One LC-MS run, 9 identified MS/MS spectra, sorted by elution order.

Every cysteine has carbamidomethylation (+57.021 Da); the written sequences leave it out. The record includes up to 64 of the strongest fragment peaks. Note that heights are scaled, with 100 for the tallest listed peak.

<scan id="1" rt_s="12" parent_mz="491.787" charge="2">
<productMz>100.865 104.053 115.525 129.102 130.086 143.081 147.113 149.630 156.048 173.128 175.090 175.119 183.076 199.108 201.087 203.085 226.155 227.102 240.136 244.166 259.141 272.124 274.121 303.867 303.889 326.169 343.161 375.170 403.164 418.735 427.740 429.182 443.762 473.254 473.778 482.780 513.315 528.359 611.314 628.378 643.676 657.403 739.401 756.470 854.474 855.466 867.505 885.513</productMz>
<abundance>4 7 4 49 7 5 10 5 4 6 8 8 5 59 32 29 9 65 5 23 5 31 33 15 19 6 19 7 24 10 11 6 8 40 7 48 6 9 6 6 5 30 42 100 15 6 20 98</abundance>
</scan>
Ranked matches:
  PEVERKPK | confident
Assigned peaks: {"756.470": "y6", "885.513": "y7", "227.102": "b2", "199.108": "a2", "129.102": "y1-H2O", "482.780": "prec-H2O^2", "739.401": "b6", "657.403": "y5", "244.166": "y2", "867.505": "y7-H2O", "147.113": "y1", "418.735": "b7^2", "528.359": "y4", "226.155": "y2-H2O", "130.086": "y1-NH3", "326.169": "b3", "611.314": "b5", "513.315": "int. VERK"}

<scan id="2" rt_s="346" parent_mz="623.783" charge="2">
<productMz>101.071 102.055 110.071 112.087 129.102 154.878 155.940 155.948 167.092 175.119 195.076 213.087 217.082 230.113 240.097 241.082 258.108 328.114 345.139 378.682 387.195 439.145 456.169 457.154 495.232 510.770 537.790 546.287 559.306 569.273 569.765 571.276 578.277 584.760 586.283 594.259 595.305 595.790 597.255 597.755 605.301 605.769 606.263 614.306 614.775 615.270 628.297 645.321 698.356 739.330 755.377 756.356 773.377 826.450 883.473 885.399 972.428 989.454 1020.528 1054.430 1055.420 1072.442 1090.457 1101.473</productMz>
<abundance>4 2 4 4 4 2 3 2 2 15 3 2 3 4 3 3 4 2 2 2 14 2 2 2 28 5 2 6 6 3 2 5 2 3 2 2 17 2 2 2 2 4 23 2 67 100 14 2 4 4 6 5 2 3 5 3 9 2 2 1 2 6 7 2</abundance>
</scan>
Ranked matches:
  QESEQGPCRR | confident
Assigned peaks: {"615.270": "prec-NH3^2", "614.775": "prec-H2O^2", "495.232": "y8^2", "175.119": "y1", "628.297": "y5-NH3", "387.195": "y6^2", "972.428": "y8-NH3", "1072.442": "b9", "756.356": "y6-NH3", "571.276": "y4-NH3", "258.108": "b2", "112.087": "R-NH3 immonium", "101.071": "a1", "230.113": "a2", "240.097": "b2-H2O", "885.399": "y7-NH3", "241.082": "b2-NH3", "217.082": "int. ES", "457.154": "b4-NH3", "378.682": "y6-NH3^2", "1101.473": "y9-NH3", "328.114": "b3-NH3", "345.139": "b3", "456.169": "b4-H2O", "773.377": "y6", "1055.420": "b9-NH3", "645.321": "y5", "102.055": "E immonium", "989.454": "y8", "1054.430": "b9-H2O"}

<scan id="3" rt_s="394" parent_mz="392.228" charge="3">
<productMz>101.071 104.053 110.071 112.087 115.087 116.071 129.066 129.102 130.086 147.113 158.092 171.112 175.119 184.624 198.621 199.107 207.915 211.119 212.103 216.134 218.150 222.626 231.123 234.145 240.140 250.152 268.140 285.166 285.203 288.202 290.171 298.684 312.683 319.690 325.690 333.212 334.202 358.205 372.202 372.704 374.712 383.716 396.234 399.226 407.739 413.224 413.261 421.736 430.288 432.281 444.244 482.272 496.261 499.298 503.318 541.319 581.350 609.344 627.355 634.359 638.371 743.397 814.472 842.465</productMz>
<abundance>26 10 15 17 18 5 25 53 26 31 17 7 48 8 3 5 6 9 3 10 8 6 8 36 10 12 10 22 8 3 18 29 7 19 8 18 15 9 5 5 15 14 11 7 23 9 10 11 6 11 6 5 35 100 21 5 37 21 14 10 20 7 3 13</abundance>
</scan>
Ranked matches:
  RKQQMAVVSK | confident
Assigned peaks: {"129.102": "y1-H2O", "234.145": "y2", "147.113": "y1", "130.086": "y1-NH3", "101.071": "Q immonium", "503.318": "y5", "333.212": "y3", "112.087": "R-NH3 immonium", "842.465": "b7", "421.736": "b7^2", "432.281": "y4", "396.234": "b3-NH3", "216.134": "y2-H2O", "104.053": "M immonium", "634.359": "y6", "413.261": "b3", "413.224": "b7-NH3^2", "285.203": "b2", "743.397": "b6", "541.319": "b4", "372.704": "y7-H2O^2", "372.202": "b6^2", "814.472": "a7", "198.621": "b3-NH3^2"}

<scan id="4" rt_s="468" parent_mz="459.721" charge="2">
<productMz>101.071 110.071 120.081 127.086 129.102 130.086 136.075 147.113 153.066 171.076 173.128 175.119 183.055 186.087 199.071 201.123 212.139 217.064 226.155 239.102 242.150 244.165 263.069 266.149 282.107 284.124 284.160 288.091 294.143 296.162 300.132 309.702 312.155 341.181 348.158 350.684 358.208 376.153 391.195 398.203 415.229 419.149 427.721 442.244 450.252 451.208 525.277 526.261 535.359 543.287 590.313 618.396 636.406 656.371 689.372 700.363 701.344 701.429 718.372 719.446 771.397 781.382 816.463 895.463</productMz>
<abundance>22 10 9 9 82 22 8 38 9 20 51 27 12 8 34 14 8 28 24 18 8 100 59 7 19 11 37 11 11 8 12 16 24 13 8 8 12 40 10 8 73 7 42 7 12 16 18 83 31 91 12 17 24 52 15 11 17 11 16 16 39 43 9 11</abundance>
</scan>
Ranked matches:
  M[Oxidation]DIQGNPK | confident
Assigned peaks: {"244.165": "y2", "543.287": "y5", "526.261": "y5-NH3", "129.102": "y1-H2O", "415.229": "y4", "263.069": "b2", "656.371": "y6", "427.721": "prec-CH4SO^2", "376.153": "b3", "771.397": "y7", "147.113": "y1", "199.071": "b2-CH4SO", "312.155": "b3-CH4SO", "226.155": "y2-H2O", "130.086": "y1-NH3", "101.071": "Q immonium", "451.208": "prec-NH3^2", "341.181": "y3-NH3", "358.208": "y3", "300.132": "int. QGN", "398.203": "y4-NH3", "348.158": "a3", "242.150": "int. IQ", "186.087": "int. QG"}

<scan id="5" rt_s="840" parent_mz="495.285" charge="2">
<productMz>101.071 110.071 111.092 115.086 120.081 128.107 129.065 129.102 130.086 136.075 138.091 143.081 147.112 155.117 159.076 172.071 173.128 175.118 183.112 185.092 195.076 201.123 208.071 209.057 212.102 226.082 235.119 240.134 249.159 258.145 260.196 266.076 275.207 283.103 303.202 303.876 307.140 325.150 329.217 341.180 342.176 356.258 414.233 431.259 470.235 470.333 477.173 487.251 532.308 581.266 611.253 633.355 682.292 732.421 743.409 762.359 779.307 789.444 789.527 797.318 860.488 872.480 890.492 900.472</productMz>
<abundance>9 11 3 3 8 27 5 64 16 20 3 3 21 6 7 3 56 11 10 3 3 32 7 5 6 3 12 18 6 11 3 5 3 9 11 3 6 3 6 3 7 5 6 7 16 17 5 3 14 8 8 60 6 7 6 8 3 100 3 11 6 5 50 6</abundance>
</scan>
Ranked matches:
  VTGVTTQGVK | confident
Assigned peaks: {"789.444": "y8", "129.102": "y1-H2O", "633.355": "y6", "173.128": "a2", "890.492": "y9", "201.123": "b2", "147.112": "y1", "240.134": "b3-H2O", "130.086": "y1-NH3", "532.308": "y5", "258.145": "b3", "303.202": "y3", "183.112": "b2-H2O", "101.071": "Q immonium", "159.076": "int. TG", "431.259": "y4", "732.421": "y7", "414.233": "y4-NH3", "872.480": "y9-H2O"}

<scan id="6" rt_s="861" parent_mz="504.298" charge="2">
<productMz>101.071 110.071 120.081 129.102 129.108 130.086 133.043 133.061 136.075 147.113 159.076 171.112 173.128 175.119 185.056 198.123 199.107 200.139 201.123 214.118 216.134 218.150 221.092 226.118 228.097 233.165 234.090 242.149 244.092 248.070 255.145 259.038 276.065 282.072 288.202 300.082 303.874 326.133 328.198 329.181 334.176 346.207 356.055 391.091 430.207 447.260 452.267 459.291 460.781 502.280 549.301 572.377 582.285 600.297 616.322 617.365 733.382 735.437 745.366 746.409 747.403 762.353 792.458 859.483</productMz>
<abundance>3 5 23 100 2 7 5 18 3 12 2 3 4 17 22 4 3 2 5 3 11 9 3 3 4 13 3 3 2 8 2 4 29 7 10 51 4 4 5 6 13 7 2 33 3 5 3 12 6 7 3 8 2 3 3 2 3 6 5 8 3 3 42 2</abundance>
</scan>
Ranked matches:
  SKGYILQAK | confident
Assigned peaks: {"129.102": "y1-H2O", "792.458": "y7", "334.176": "int. GYI", "459.291": "y4", "147.113": "y1", "216.134": "b2", "218.150": "y2", "572.377": "y5", "130.086": "y1-NH3", "346.207": "y3", "735.437": "y6", "460.781": "y8^2", "329.181": "y3-NH3", "447.260": "int. GYIL", "201.123": "y2-NH3", "328.198": "y3-H2O", "198.123": "b2-H2O", "199.107": "b2-NH3", "101.071": "Q immonium", "136.075": "Y immonium", "452.267": "y8-NH3^2", "549.301": "b5", "200.139": "y2-H2O", "255.145": "b3-H2O"}

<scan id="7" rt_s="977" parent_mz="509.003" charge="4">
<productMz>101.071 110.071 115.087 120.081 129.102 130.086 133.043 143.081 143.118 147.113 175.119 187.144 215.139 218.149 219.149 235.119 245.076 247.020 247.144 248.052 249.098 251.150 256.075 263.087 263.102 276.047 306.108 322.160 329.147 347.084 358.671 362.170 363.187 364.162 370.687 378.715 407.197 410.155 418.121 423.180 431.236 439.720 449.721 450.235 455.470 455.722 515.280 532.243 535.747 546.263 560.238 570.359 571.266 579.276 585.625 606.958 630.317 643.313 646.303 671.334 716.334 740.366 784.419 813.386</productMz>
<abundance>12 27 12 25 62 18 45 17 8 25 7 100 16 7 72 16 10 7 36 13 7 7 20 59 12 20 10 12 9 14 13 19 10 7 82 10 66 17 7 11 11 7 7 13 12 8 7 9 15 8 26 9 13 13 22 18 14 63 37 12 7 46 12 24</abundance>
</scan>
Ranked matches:
  TLPGMHHPIQM[Oxidation]KPADSEK | fairly confident
Assigned peaks: {"187.144": "a2", "129.102": "y1-H2O", "646.303": "y6", "110.071": "H immonium", "147.113": "y1", "130.086": "y1-NH3", "606.958": "y16^3", "215.139": "b2", "455.470": "y16^4", "101.071": "Q immonium", "363.187": "y3", "455.722": "y16^4 M+1"}

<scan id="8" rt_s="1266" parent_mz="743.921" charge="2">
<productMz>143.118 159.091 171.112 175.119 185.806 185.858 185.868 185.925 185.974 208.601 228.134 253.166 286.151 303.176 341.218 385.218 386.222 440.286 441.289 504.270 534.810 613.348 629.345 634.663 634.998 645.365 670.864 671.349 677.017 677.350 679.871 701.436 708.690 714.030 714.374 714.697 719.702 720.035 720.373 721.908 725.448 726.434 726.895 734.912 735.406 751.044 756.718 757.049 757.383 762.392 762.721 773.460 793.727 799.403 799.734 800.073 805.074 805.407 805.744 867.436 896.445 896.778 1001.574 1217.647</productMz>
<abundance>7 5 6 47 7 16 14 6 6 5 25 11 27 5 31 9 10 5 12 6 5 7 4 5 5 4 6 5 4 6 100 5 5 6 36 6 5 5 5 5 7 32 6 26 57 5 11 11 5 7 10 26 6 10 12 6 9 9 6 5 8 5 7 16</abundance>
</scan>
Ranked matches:
  LRSELDVVRGNTK | fairly confident
Assigned peaks: {"735.406": "prec-NH3^2", "714.374": "b6", "734.912": "prec-H2O^2", "773.460": "y7", "1217.647": "y11", "253.166": "b2-NH3", "1001.574": "y9", "670.864": "b12^2", "534.810": "b9^2"}

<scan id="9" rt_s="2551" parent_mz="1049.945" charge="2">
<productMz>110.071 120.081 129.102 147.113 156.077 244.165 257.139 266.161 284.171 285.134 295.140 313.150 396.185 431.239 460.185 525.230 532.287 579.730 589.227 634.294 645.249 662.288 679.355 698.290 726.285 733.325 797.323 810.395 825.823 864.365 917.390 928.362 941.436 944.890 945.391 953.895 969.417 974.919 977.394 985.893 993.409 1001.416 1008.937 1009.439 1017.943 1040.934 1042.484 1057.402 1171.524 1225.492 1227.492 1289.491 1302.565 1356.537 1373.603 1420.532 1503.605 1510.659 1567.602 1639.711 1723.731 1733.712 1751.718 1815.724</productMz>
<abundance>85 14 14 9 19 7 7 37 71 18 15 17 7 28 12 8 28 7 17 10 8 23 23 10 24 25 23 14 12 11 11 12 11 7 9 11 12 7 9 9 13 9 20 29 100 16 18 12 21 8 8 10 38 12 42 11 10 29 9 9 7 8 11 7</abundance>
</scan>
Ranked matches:
  PSQM[Oxidation]EHAMETMMFTFHK | confident
Assigned peaks: {"1017.943": "prec-CH4SO^2", "110.071": "H immonium", "284.171": "y2", "1373.603": "y11", "1302.565": "y10", "266.161": "y2-H2O", "1510.659": "y12", "431.239": "y3", "532.287": "y4", "733.325": "b7-CH4SO", "726.285": "b6", "797.323": "b7", "679.355": "y5", "662.288": "b6-CH4SO", "1171.524": "y9", "1042.484": "y8", "285.134": "int. FH", "313.150": "b3", "589.227": "b5", "1040.934": "prec-H2O^2", "295.140": "b3-H2O", "120.081": "F immonium", "810.395": "y6", "129.102": "y1-H2O", "993.409": "b9-CH4SO", "1057.402": "b9", "825.823": "b14-H2O^2", "460.185": "b4", "928.362": "b8", "1356.537": "b12-CH4SO", "969.417": "y16-CH4SO^2", "1751.718": "b15-CH4SO", "1420.532": "b12", "941.436": "y7", "864.365": "b8-CH4SO", "698.290": "a6", "1289.491": "b11", "1503.605": "b13-CH4SO", "1639.711": "y13", "1001.416": "y16^2", "1567.602": "b13", "147.113": "y1", "645.249": "b11^2", "525.230": "b5-CH4SO", "1225.492": "b11-CH4SO", "1815.724": "b15", "396.185": "b4-CH4SO", "257.139": "int. FH-CO", "579.730": "b10^2"}

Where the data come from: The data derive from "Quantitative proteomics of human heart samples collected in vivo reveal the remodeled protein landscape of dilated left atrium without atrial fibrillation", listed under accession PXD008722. This sample is of Homo sapiens origin. The sample was digested using trypsin. For these measurements the instrument was Q Exactive and fragmentation was done by HCD.